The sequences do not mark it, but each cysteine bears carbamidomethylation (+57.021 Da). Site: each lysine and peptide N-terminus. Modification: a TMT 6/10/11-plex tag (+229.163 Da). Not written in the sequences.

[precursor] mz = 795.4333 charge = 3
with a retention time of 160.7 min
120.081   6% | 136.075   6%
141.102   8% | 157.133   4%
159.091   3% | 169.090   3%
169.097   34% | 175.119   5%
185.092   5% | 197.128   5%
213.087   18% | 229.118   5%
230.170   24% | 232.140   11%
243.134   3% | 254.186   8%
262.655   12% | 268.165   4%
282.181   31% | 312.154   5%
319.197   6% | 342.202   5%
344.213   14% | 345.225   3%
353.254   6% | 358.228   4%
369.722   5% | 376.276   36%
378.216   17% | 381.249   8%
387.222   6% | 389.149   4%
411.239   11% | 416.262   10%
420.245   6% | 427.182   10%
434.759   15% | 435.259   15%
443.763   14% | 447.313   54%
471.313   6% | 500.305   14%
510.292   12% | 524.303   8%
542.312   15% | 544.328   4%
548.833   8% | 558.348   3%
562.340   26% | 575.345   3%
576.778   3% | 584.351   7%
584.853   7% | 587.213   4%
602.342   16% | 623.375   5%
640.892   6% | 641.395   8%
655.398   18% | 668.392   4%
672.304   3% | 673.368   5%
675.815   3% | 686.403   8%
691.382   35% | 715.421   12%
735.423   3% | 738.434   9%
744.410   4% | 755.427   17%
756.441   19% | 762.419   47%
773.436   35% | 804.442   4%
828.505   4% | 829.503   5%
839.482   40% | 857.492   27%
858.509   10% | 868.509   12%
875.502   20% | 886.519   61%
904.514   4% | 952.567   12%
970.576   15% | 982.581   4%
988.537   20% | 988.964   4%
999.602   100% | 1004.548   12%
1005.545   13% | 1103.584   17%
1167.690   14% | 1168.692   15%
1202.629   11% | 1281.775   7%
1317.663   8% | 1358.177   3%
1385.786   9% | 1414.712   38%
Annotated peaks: y1 (175.12) | y2 (232.14) | y3 (345.23) | y4 (416.26) | y5 (602.34) | y6 (715.42) | y7 (828.51) | y8 (988.54) | y10 (1202.63) | y11 (1317.66) | y12 (1414.71) | b1 (344.21) | b3 (542.31) | b4 (655.40) | b5 (756.44) | b6 (857.49) | b7 (970.58) | b3-H2O (524.30) | b5-H2O (738.43) | b6-H2O (839.48) | b7-H2O (952.57) | internal PDV (312.15) | internal DCL (389.15) | internal PDVD (427.18) | internal PDVDC (587.21) | Imm-W (159.09) | tag ion (230.17)
Peptide candidates:
* NPTLTTIPDVDCLLWAIGR (prob. 0.99)
Formula: C104[13C]4H175N26[15N]O31S
Calculated mass: 2383.2773 Da
Precursor mass error: +0.3 ppm
Intensity explained: 28%
Bonds covered: 16 of 18
Neutral mass: 2383.278 Da
Order not shown by the fragments: P2-T3, V10-D11
Further peaks fit a co-eluting peptide: QLSQSLLPAIVELAEDAK/3 at m/z 795.13, with y1 (376.28) | y2 (447.31) | b2 (471.31) | b3 (558.35) | y3 (562.34) | b4 (686.40) | y4 (691.38) | y5 (762.42) | b5 (773.44) | y6 (875.50) | b6 (886.52) | b7 (999.60) | y7 (1004.55) | b9 (1167.69)

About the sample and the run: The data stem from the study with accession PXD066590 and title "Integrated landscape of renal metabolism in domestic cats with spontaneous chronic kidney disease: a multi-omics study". The sample was obtained from Felis catus. Recorded for this sample: material: kidney medulla. The peptides come from proteins digested with trypsin. The instrument in this experiment was Orbitrap Fusion Lumos.